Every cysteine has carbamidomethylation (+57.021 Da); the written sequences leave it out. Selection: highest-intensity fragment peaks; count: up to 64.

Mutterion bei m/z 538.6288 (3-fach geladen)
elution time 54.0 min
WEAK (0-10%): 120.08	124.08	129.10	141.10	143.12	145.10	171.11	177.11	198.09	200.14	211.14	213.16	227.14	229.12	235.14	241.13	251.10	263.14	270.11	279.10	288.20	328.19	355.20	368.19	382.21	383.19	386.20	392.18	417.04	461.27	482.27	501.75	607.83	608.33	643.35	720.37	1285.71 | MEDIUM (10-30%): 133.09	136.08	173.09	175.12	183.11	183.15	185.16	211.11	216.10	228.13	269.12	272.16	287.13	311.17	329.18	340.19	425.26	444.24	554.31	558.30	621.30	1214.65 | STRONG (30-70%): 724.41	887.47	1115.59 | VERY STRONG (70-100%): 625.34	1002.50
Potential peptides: {"INTAVLDYVAEHIR": 0.99}
Chemical formula: C72H116N20O22
Calculated monoisotopic mass: 1612.8573 Da
Precursor error: +4.5 ppm
Backbone bonds with an ion: 12 of 13
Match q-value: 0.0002
From protein: Methionine aminopeptidase (map, B0MJD9)
Organism: Anaerostipes caccae
Residues the ladder does not order: I1-N2
Interpreted peaks:
625.34 y5
1002.50 y8
1115.59 y9
887.47 y7
724.41 y6
136.08 immonium Y
228.13 b2
216.10 internal NT
173.09 internal TA
554.31 y4
425.26 y3
272.16 internal TAV
1214.65 y10
311.17 b3-H2O
287.13 internal NTA
211.11 b2-NH3
269.12 internal NTA-H2O
175.12 y1
558.30 y9++
444.24 y7++
329.18 b3
185.16 internal VL-CO
145.10 internal TA-CO
328.19 internal VLD
171.11 internal AV
143.12 internal AV-CO
386.20 internal NTAV
501.75 y8++
200.14 a2
288.20 y2
251.10 internal DY-CO
198.09 internal NT-H2O
392.18 internal LDY
643.35 y11++
263.14 internal YV
229.12 internal LD
235.14 internal YV-CO
279.10 internal DY
213.16 internal VL
383.19 b4-NH3
482.27 b5-NH3
607.83 y10++
382.21 b4-H2O

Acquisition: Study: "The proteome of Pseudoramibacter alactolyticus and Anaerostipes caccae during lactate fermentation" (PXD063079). Species in the dataset: Anaerostipes caccae and Pseudoramibacter alactolyticus. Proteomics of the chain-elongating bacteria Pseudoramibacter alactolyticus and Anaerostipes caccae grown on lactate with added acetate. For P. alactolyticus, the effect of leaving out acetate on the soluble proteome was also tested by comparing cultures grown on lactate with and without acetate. Experimental condition: material: cells; time: mid-exponential phase. Peptides were produced with trypsin as the protease. Fragmentation by HCD; spectra measured on Q Exactive.